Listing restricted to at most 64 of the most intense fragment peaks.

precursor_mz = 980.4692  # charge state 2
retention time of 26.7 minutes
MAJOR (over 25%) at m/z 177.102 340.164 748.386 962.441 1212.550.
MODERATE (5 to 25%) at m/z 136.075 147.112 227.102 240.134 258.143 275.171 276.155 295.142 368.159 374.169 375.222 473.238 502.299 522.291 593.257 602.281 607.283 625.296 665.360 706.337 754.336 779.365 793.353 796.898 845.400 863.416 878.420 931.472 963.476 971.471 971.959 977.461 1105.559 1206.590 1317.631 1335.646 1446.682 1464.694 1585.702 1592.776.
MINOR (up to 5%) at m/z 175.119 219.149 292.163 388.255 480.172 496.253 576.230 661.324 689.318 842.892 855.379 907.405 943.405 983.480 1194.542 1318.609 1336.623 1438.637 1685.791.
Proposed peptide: (+57.02)-FYKEETKNDPEFVEK (85%)
Modified residues: carbamidomethylation on the N-terminus | Formula: C89H130N20O30 | Calculated mass: 1958.9262 Da | Precursor mass error: -1.2 ppm | Matched intensity: 83% | Bond coverage: 13 of 14 | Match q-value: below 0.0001 | Precursor neutral mass: 1958.924 Da
Assigned peaks: 340.164 a2; 748.386 y6; 177.102 a1; 1212.550 b9; 258.143 y2-H2O; 522.291 y4; 375.222 y3; 276.155 y2; 368.159 b2; 1592.776 y13; 625.296 b4; 1464.694 y12; 374.169 internal-PEF; 1335.646 y11; 754.336 b5; 1206.590 y10; 796.898 y13++; 227.102 internal-PE; 147.112 y1; 878.420 y14++; 845.400 y7-H2O; 971.471 parent-H2O++; 863.416 y7; 1105.559 y9; 977.461 y8; 1446.682 y12-H2O; 607.283 b4-H2O; 473.238 internal-PEFV; 602.281 internal-PEFVE; 1317.631 y11-H2O; 136.075 immonium Y; 971.959 parent-NH3++; 1585.702 b12; 793.353 b12++; 907.405 b14++; 1194.542 b9-H2O; 1438.637 b11; 842.892 b13++; 496.253 b3; 1318.609 y11-NH3; 292.163 internal-YK; 983.480 b7; 855.379 b6

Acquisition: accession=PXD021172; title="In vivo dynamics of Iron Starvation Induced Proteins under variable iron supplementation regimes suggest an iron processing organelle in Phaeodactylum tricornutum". Organism of origin: Phaeodactylum tricornutum. Conditions of this sample: material: cells. Proteolytic enzyme: trypsin. Measured on Q Exactive Plus.